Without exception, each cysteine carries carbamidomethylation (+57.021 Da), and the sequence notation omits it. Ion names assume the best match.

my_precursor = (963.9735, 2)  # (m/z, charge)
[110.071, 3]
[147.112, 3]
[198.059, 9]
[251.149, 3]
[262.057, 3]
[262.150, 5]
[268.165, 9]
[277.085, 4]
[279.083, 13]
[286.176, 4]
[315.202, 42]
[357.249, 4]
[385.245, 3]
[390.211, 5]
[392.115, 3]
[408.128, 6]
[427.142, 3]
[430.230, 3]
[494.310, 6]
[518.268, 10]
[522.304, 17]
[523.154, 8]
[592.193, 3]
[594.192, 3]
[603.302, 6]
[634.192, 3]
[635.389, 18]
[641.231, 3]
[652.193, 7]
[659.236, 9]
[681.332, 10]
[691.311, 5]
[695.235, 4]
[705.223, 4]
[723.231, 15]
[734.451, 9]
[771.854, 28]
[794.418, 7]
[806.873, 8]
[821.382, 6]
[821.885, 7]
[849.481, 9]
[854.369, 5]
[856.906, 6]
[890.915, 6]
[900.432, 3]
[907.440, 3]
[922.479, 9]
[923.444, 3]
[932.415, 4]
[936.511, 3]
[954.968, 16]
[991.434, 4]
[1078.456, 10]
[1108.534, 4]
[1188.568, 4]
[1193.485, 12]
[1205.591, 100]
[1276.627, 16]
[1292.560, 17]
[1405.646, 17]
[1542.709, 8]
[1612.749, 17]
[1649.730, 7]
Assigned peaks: H immonium = 110.07, y1 = 147.11, int. HL = 251.15, b3-H2O = 268.17, b3 = 286.18, y3 = 315.20, a4 = 357.25, b4 = 385.25, y4 = 430.23, a5 = 494.31, b5 = 522.30, b6 = 635.39, y6 = 691.31, b7 = 734.45, y13++ = 771.85, b14++ = 806.87, y14++ = 821.38, y14++ isotope = 821.89, b8 = 849.48, y7 = 854.37, y15++ = 856.91, b16++ = 890.92, y16++ = 907.44, b9 = 936.51, prec-H2O++ = 954.97, y8 = 991.43, y9 = 1078.46, y10 = 1193.49, y11 = 1292.56, y12 = 1405.65, y13 = 1542.71, b14 = 1612.75
Sequence: LTAVHLVDSHYCTDPAK [confident]
Formula: C84H131N23O27S | Mass error: +1.0 ppm | Intensity explained: 52% | Cleavages seen: 14 of 16 | Observed mass: 1925.932 Da | Order taken from the database: C12-T13, P15-A16

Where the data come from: Fragmented using HCD. Sample: chemically synthesised peptides.